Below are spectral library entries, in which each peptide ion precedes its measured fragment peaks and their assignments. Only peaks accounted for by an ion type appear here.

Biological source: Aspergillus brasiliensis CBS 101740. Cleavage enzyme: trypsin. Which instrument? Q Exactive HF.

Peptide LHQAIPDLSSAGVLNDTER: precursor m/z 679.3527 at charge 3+
175.119=18 [y1]
201.124=8 [LS internal]
213.086=27 [PD internal]
216.097=8 [SAG internal]
228.135=7 [LN internal]
251.149=30 [b2]
266.123=8 [HQ internal]
326.170=12 [IPD internal]
379.208=13 [b3]
388.208=7 [b7^2]
405.210=23 [y3]
444.753=9 [b8^2]
450.247=39 [b4]
520.233=11 [y4]
535.333=13 [a5]
546.301=7 [b5-17]
563.330=84 [b5]
595.815=9 [b12^2]
617.252=7 [y5-17]
634.277=55 [y5]
730.334=10 [y6-17]
747.362=91 [y6]
775.408=51 [b7]
846.424=22 [y7]
903.450=100 [y8]
974.481=28 [y9]
1061.521=20 [y10]
1148.551=9 [y11]
1190.615=19 [b12]
Confidence in the match: almost certain, 99%

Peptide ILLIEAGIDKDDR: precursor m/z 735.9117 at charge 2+
175.119=61 [y1]
199.181=68 [a2]
227.175=100 [b2]
290.145=72 [y2]
889.441=48 [y8]
1018.471=59 [y9]
1131.552=39 [y10]
Confidence in the match: almost certain, 99%

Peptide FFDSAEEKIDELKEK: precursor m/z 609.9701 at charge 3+
129.102=98 [y1-18]
147.113=28 [y1]
258.145=20 [y2-18]
267.149=100 [a2]
276.155=36 [y2]
295.142=13 [b2]
709.872=41 [y12^2]
758.872=16 [y13-17^2]
761.396=26 [y6]
767.383=83 [y13^2]
840.915=42 [y14^2]
874.490=19 [y7]
1131.625=12 [y9]
Confidence in the match: almost certain, 99%